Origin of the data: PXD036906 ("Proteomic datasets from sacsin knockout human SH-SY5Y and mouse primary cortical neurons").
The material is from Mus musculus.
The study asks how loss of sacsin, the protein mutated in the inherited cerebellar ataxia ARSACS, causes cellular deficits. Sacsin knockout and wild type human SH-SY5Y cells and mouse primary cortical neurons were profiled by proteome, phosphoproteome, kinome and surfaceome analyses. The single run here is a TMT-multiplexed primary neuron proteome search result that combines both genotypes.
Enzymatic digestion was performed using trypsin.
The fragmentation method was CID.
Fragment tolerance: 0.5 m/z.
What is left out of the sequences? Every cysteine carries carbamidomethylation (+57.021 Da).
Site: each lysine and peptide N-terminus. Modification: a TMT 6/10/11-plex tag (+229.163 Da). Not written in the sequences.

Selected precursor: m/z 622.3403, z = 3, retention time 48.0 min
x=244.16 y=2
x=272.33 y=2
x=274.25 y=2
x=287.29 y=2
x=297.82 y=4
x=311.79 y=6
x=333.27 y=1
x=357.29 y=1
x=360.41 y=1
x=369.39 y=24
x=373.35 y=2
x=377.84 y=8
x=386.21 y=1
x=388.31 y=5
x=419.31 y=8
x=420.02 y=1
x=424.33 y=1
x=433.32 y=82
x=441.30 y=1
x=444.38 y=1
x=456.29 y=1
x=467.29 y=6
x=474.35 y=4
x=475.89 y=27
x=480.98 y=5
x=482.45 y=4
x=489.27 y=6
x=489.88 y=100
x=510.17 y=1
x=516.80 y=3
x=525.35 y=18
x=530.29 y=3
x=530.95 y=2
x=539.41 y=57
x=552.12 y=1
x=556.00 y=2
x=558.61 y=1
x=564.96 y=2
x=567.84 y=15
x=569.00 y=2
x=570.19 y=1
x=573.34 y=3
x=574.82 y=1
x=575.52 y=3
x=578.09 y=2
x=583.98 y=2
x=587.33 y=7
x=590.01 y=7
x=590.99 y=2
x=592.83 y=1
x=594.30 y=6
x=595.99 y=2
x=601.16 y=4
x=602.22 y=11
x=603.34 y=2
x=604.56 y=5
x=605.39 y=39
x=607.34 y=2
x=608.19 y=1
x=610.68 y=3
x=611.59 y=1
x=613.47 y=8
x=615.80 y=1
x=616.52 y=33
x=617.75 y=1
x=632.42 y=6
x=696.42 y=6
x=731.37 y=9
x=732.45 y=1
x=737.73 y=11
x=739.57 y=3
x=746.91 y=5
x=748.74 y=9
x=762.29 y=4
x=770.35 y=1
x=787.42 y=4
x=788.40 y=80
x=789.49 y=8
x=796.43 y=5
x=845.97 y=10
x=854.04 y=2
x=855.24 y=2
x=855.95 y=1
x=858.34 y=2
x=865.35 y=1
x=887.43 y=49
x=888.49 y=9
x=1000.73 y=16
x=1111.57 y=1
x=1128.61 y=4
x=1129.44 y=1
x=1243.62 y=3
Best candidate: GTPHDQLVGEQTVVR [99%]
Mods: only the fixed ones; Precursor error: -0.8 ppm; Bonds covered: 12 of 14; Taxon: Mus musculus; Precursor neutral mass: 1863.999 Da; Order not shown by the fragments: G1-T2, P3-H4
Peak labels: 489.88 (b7²⁺); 433.32 (b6²⁺); 788.40 (y7); 539.41 (b8²⁺); 887.43 (y8); 616.52 (precursor-H2O³⁺); 369.39 (b5²⁺); 1000.73 (y9); 567.84 (b9²⁺); 602.22 (y5); 845.97 (b14²⁺); 731.37 (y6); 888.49 (y8 isotope); 789.49 (y7 isotope); 311.79 (b4²⁺); 467.29 (b3-H2O); 632.42 (b10²⁺); 696.42 (b11²⁺); 388.31 (b2); 796.43 (b13²⁺); 746.91 (b12²⁺); 787.42 (b13-H2O²⁺); 474.35 (y4); 1128.61 (y10); 1243.62 (y11); 739.57 (y13²⁺); 530.29 (b8-H2O²⁺); 603.34 (y5 isotope); 274.25 (y2); 732.45 (y6 isotope); 1129.44 (y10 isotope)